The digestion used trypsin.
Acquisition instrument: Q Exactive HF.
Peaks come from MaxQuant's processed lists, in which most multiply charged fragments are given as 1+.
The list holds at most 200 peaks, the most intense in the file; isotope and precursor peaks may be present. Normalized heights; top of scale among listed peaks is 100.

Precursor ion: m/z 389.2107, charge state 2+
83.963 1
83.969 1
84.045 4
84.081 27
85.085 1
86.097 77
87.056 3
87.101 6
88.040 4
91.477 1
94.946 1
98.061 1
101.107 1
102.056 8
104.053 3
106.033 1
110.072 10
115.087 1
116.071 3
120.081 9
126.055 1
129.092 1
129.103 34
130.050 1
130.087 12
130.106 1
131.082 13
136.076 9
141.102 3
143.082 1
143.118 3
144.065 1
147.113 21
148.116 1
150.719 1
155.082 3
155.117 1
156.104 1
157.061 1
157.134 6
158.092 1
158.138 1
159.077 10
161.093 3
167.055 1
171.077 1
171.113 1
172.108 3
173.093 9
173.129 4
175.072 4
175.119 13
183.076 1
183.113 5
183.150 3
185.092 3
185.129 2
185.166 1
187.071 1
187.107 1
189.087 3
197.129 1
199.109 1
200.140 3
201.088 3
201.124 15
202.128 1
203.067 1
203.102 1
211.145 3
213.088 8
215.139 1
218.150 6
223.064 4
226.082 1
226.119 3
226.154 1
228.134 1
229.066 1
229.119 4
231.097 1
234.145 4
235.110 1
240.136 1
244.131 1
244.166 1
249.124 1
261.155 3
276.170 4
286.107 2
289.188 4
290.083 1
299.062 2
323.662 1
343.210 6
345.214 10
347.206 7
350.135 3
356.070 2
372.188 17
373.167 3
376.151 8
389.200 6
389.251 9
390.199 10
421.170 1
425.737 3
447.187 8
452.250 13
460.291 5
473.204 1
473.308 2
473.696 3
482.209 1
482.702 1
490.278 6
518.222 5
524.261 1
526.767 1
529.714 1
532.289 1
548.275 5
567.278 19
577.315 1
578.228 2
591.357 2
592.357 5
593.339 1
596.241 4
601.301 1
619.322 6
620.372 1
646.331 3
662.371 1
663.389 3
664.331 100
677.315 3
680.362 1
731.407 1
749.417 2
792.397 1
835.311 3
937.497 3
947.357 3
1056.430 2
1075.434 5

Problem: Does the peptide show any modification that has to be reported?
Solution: No.

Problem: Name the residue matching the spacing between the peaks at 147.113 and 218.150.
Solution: The spacing comes out at 71.037. That corresponds to alanine (A), residue mass 71.037.

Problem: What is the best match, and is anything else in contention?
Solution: LPDYAAK
Match confidence: 99%

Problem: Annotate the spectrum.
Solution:
imm(K-17) 84.081
imm(K-17) iso1 85.085
imm(L/I) 86.097
imm(L/I) iso1 87.101
imm(D) 88.040
imm(K) 101.107
internal-AA-28 115.087
y1-18 129.103
y1-17 130.087
y1-18 iso1 130.106
imm(Y) 136.076
internal-AA 143.082
y1 147.113
y1 iso1 148.116
a2 183.150
internal-PD-28 185.092
y2-18 200.140
y2-17 201.124
y2-17 iso1 202.128
b2 211.145
internal-PD 213.088
y2 218.150
internal-YA 235.110
y3 289.188
y6-18^2 323.662
internal-DYA 350.135
internal-PDY 376.151
internal-DYAA 421.170
internal-PDYA 447.187
y4 452.250
internal-PDYAA 518.222
y5 567.278
y6 664.331

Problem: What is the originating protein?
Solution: ATP citrate synthase (acl1, A0A8S8ZNB4), residues 442 to 448.

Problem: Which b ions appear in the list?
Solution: b2.

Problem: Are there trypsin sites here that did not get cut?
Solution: None were missed.